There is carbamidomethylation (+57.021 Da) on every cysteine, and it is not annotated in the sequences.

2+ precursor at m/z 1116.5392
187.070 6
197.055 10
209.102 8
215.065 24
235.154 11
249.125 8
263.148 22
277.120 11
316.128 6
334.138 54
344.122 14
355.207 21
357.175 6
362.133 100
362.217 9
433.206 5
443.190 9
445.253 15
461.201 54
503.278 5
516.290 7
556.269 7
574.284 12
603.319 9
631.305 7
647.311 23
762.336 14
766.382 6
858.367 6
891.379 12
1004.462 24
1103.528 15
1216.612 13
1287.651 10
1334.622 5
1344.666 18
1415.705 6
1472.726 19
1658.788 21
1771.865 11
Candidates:
#1 [+42.0106]-DGFVLGEGAGALVLEDYEHAK 85%
Modifications: acetylation on the N-terminus
Calculated mass: 2231.0746 Da
Bonds covered: 16 of 20
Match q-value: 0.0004
Protein: 3-oxoacyl-[acyl-carrier-protein] synthase 2 (Fjoh_1138, A5FKU8)
Residues: 242-262
Organism: Flavobacterium johnsoniae
Order not shown by the fragments: D1-G2, Y17-E18, H19-K21
Identified fragments:
362.133 → b3
334.138 → a3
461.201 → b4
215.065 → b2
1004.462 → y8
647.311 → y5
355.207 → y3
1658.788 → y16
1472.726 → y14
1344.666 → y12
1103.528 → y9
762.336 → y6
344.122 → b3-H2O
1216.612 → y10
574.284 → b5
891.379 → y7
1771.865 → y17
197.055 → b2-H2O
1287.651 → y11
443.190 → b4-H2O
209.102 → internal HA
631.305 → b6
556.269 → b5-H2O
357.175 → internal LGEG
1415.705 → y13
187.070 → a2
433.206 → a4

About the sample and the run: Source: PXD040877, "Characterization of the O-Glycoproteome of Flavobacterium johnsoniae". The sample originates from Flavobacterium johnsoniae UW101. The sample: strain: UW101; material: soluble fraction; extract: SDS-PAGE gel bands, trypsin digest. The peptides result from digestion with trypsin. Spectra from Orbitrap Fusion Lumos.